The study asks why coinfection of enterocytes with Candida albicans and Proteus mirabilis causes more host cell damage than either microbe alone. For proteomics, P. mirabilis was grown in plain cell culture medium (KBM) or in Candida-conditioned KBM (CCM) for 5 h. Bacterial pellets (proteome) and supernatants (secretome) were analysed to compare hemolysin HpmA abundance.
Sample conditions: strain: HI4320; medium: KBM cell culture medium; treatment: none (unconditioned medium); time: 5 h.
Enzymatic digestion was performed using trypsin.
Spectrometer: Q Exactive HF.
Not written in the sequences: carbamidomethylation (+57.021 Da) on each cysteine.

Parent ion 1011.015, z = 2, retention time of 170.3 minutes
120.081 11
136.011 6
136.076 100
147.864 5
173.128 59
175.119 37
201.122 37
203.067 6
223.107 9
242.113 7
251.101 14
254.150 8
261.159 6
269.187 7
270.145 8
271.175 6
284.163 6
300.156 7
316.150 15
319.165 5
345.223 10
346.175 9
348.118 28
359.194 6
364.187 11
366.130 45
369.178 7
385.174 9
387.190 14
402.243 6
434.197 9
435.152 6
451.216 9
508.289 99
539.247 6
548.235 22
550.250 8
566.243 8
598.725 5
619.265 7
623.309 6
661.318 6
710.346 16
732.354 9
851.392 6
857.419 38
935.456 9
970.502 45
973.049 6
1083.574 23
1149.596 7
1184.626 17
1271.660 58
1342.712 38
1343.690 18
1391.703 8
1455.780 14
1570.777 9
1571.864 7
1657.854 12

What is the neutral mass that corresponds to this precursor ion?
Taking the proton mass 1.00728 off the m/z and then multiplying by 2 gives 2020.015 Da.

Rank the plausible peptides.
SIYSDLASTIIFSDYGIR
ID confidence: firm

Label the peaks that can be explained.
120.08 F immonium
136.08 Y immonium
173.13 a2
175.12 y1
201.12 b2
203.07 int. SD
223.11 int. YS-28
251.10 int. YS
261.16 int. IF
271.18 y2-17
300.16 int. DLA
316.15 int. SDL
345.22 y3
346.18 b3-18
348.12 int. YSD-18
364.19 b3
366.13 int. YSD
451.22 b4
508.29 y4
548.24 b5-18
566.24 b5
623.31 y5
661.32 b6-18
710.35 y6
732.35 b7-18
857.42 y7
970.50 y8
1083.57 y9
1184.63 y10
1271.66 y11
1342.71 y12
1455.78 y13
1657.85 y15